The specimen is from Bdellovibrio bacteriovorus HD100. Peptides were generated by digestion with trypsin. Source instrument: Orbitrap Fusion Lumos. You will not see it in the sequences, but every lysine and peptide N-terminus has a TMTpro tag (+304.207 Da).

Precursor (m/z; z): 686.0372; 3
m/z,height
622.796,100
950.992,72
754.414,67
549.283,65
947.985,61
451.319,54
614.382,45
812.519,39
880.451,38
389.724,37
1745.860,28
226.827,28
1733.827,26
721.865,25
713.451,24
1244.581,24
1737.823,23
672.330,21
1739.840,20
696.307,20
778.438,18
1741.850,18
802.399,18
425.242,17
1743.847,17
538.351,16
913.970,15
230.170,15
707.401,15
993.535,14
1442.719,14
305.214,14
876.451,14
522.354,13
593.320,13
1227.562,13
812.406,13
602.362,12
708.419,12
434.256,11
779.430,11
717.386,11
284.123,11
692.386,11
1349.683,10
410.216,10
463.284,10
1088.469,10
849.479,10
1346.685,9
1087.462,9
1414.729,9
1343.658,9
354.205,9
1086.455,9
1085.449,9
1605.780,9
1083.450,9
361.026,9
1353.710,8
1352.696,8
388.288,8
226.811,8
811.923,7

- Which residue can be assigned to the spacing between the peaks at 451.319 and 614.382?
  That is a gap of 163.063, so it matches tyrosine (Y) (residue mass 163.063).

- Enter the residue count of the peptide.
  It contains 11 residues.

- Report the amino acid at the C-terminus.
  Lysine, K.

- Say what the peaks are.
  * 451.319 = y1+ +K
* 614.382 = y2+ +Y
* 713.451 = y3+ +V
* 812.519 = y4+ +V
* 754.414 = y9++
* 811.923 = y10++ +D
* 434.256 = b1+ +E
* 549.283 = b2+ +D
* 410.216 = b4++ +NR
* 1244.581 = b7+ +YFD
* 622.796 = b7++
* 1343.658 = b8+ +V
* 672.330 = b8++
* 1442.719 = b9+ +V
* 721.865 = b9++
* 1605.780 = b10+ +Y
* 802.399 = b4-NH3+
* 1227.562 = b7-NH3+
* 1414.729 = a9+
* 305.214 = tag ion

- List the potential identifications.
  EDNRYFDVVYK [confident]
Probably mixed in: GTPFAAQVAAEDAAK [z=3] - b2+ 463.284, y2+ 522.354, b4+ 707.401, y4+ 708.419, b5+ 778.438, b6+ 849.479